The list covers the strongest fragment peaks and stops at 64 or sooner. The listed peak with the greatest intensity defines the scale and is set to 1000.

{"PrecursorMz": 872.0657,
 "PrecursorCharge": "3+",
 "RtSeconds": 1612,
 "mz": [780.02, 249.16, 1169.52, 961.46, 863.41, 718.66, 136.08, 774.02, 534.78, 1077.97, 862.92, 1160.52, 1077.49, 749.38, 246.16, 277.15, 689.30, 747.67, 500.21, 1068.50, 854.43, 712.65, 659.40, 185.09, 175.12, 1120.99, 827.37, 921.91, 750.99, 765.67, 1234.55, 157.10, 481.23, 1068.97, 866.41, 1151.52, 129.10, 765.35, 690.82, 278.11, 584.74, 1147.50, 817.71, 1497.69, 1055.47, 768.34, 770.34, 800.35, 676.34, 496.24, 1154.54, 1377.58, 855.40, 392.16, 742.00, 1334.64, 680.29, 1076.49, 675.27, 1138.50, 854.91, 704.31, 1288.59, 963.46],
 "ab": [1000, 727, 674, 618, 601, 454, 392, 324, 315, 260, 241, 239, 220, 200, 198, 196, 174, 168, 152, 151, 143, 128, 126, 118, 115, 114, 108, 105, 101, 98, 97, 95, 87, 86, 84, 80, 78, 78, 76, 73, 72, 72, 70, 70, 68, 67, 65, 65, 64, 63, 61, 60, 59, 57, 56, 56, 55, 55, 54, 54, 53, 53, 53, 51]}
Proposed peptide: YLPSPVDKDDIVGTDPDTGESVTR with a calcium ion in place of two protons (+37.947 Da) (unlocalised), probability 40%
Measured neutral mass: 2613.175 Da
Assigned peaks:
| m/z | ion |
|---|---|
| 175.12 | y1 +R |
| 749.38 | y7 |
| 961.46 | y9 +PD |
| 481.23 | y9(2+) |
| 1076.49 | y10 +D |
| 1234.55 | y12 +GT |
| 800.35 | y15(2+) +D(ca)IV |
| 921.91 | y17(2+) +KD |
| 1077.49 | y20(2+) +PVD |
| 1120.99 | y21(2+) +S |
| 747.67 | y21(3+) |
| 1169.52 | y22(2+) +P |
| 780.02 | y22(3+) |
| 817.71 | y23(3+) +L |
| 277.15 | b2 +YL |
| 584.74 | b10(2+) |
| 690.82 | b12(2+) +IV |
| 827.37 | b15(2+) +GTD |
| 1160.52 | y11-NH3 |
| 1068.97 | y20-NH3(2+) |
| 249.16 | a2 |
| 496.24 | internal-PSPVD |
| 136.08 | immonium Y |

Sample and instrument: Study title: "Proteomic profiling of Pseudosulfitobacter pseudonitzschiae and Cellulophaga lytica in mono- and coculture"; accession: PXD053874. Species listed for the study: Cellulophaga lytica and Pseudosulfitobacter pseudonitzschiae. Sample details: material: cells from agar colonies; medium: RMAR agar (1.2% agar). The peptides result from digestion with trypsin. Fragmentation was carried out by HCD, with Orbitrap Exploris 480 as the instrument.